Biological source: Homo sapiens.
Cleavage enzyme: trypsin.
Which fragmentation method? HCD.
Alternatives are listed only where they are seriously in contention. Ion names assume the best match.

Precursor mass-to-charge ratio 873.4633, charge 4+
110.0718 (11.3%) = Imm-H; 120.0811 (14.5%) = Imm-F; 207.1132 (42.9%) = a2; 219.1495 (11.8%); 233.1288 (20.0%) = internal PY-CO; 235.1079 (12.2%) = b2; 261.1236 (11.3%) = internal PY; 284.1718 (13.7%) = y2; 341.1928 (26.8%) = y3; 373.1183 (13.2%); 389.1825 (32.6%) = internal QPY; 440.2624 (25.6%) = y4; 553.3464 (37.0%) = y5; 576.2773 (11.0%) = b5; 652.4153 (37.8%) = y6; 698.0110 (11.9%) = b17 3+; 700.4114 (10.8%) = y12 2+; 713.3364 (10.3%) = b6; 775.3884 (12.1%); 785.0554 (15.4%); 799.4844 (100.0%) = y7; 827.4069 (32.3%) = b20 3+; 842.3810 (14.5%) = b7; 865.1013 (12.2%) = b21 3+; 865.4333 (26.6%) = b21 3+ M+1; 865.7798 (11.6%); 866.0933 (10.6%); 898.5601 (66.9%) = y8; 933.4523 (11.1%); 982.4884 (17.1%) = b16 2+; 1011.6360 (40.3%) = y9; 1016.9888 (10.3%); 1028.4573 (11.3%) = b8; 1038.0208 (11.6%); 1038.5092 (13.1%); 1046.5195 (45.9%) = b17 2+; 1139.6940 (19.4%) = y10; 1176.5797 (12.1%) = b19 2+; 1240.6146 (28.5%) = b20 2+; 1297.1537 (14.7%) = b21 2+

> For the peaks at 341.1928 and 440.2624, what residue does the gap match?
Observed difference: 99.0696. Matching residue: valine (V). Residue mass: 99.0684.

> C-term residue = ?
K, that is, lysine.

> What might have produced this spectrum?
SFQNVHEWLEETKVHVQPYQIVFVLVGHK
ID confidence: 99%
Could also be: -

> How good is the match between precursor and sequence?
Using the theoretical m/z of 873.4622, one obtains an error of +1.2 ppm.

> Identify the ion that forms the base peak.
For m/z 799.4844, the assignment is y7: the last 7 residues (FVLVGHK), charge 1+.

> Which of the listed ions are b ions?
b2, b5, b6, b7, b8, b16, b17, b19, b20 and b21.

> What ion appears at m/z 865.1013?
Identity of m/z 865.1013: b21 3+ - the first 21 residues (SFQNVHEWLEETKVHVQPYQI), charge 3+.